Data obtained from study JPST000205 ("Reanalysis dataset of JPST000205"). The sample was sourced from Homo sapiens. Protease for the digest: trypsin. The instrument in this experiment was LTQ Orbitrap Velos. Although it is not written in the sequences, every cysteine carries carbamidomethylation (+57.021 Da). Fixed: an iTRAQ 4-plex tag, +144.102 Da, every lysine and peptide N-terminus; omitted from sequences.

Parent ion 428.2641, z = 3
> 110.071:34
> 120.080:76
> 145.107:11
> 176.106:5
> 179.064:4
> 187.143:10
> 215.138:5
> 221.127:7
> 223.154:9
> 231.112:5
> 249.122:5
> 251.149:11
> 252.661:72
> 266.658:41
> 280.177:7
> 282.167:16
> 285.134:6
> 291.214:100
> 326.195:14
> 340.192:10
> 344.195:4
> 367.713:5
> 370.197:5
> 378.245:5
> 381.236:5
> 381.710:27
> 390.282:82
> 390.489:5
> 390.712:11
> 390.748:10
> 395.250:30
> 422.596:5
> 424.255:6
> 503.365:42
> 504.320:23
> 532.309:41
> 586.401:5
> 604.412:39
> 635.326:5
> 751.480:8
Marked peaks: y1 at 291.214; y2 at 390.282; y3 at 503.365; y4 at 604.412; y5 at 751.480; b1 at 282.167; b2 at 395.250; b3 at 532.309; b3^2 at 266.658; b4^2 at 340.192; b5^2 at 390.712; y4-H2O at 586.401; b5-H2O^2 at 381.710; int. TL-CO at 187.143; int. TL at 215.138; int. FT-CO at 221.127; int. LH-CO at 223.154; int. FT-H2O at 231.112; int. FT at 249.122; int. LH at 251.149; int. HF at 285.134; imm(H) at 110.071; imm(F) at 120.080; tag ion at 145.107
Peptide: HLHFTLVK
Confidence in the match: good, 90%
Elemental formula: C56[13C]6H99N15[15N]2O12
Cleavages seen: 7 of 7
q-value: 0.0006
Measured neutral mass: 1281.770 Da